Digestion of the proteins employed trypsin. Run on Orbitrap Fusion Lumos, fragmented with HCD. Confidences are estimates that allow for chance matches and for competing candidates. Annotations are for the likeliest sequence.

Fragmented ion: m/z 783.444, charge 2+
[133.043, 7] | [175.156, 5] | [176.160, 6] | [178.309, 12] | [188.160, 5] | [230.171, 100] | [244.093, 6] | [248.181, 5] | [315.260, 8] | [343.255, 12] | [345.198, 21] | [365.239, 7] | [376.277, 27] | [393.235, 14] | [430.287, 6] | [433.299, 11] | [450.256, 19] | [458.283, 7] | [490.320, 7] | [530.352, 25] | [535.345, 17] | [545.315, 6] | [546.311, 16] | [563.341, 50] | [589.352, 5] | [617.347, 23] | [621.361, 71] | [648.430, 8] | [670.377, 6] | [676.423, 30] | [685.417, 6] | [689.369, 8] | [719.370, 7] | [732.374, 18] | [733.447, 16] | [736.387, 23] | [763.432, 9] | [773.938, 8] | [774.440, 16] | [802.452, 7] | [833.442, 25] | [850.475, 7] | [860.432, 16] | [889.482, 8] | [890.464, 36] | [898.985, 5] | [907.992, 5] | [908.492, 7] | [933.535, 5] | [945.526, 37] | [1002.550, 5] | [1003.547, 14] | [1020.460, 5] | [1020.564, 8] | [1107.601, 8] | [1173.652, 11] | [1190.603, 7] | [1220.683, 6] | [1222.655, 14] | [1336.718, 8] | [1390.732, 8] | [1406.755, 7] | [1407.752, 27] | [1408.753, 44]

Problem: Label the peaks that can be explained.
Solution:
| m/z | ion |
|---|---|
| 376.277 | y1 +K(tmt) |
| 433.299 | y2 +G |
| 621.361 | y4 +GM |
| 736.387 | y5 +N(deam) |
| 833.442 | y6 +P |
| 890.464 | y7 +G |
| 1003.547 | y8 +I |
| 1173.652 | y10 +GL |
| 393.235 | b1 +(tmt)-Y |
| 450.256 | b2 +G |
| 563.341 | b3 +L |
| 676.423 | b4 +I |
| 733.447 | b5 +G |
| 945.526 | b7 +PN(deam) |
| 1002.550 | b8 +G |
| 1190.603 | b10 +MG |
| 365.239 | a1 |
| 535.345 | a3 |
| 648.430 | a4 |
| 774.440 | p-H2O^2+ |
| 230.171 | tag ion |

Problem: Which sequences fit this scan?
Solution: {"(tmt)-YGLIGPN(deam)GMGK(tmt)": "99%"}